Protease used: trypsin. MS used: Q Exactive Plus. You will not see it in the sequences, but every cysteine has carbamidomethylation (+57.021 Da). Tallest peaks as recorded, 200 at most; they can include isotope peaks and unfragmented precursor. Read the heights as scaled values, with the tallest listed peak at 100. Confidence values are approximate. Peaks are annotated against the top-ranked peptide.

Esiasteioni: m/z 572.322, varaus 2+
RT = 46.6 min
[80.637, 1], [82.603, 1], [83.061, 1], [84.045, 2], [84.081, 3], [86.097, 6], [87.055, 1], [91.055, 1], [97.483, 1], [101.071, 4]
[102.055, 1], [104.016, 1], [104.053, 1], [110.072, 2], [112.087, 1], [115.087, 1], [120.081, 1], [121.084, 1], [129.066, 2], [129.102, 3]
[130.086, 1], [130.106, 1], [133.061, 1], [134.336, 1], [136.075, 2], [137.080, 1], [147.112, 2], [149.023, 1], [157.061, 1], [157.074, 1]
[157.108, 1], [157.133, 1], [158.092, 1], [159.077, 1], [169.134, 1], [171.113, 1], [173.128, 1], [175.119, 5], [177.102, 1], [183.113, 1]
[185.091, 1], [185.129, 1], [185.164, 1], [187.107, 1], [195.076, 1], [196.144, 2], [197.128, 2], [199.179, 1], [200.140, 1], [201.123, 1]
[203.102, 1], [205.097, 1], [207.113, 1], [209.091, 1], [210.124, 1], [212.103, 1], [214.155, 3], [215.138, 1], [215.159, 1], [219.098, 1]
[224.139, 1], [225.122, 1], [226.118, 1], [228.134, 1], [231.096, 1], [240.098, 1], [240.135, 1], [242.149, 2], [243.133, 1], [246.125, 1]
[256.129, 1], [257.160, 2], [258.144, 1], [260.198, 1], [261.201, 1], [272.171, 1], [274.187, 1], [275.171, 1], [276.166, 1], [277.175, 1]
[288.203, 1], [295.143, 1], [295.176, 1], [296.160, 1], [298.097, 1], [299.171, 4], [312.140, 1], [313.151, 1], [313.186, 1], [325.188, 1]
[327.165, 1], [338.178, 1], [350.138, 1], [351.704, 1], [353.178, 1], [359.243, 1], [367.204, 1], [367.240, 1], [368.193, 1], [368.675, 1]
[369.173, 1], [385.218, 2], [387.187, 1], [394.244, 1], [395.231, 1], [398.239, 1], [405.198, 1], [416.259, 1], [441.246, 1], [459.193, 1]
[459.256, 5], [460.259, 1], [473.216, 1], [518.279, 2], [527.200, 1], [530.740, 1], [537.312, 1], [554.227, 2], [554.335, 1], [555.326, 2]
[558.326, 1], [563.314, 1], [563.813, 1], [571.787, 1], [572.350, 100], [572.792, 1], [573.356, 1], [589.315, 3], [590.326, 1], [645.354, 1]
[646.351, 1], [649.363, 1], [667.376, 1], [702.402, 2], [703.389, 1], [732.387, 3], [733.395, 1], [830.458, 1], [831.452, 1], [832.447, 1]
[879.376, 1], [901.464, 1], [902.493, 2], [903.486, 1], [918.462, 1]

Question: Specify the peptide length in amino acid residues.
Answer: Number of residues: 11.

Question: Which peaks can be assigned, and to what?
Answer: y1 (147.112), y2 (275.171), y4 (459.256), y5 (558.326), y6 (645.354), y7 (732.387), y8 (831.452), y9 (902.493), b2 (242.149), b3 (313.186), y1-H2O (129.102), y1-NH3 (130.086), y2-H2O (257.160), y2-NH3 (258.144), y4-H2O (441.246), b2-H2O (224.139), b2-NH3 (225.122), b3-H2O (295.176), b3-NH3 (296.160), b4-H2O (394.244), b4-NH3 (395.231), b7-H2O (667.376), a1 (101.071), a2 (214.155), p-H2O^2 (563.314), int PSQ (313.151), imm(Q-NH3) (84.045), imm(K-NH3) (84.081), imm(L/I) (86.097), y1-H2O 13C (130.106), a2 13C (215.159), y4 13C (460.259), p-H2O^2 13C (563.813), y7 13C (733.395)

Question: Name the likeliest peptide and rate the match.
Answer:
1. QIAVSSVPSQK | confident, 99%

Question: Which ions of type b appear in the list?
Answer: b2 and b3.

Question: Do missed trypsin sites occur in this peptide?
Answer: Missed sites: 0.

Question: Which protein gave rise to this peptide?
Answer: 2'-5'-oligoadenylate synthase 2 (Oas2, E9Q9A9), residues 54 to 64.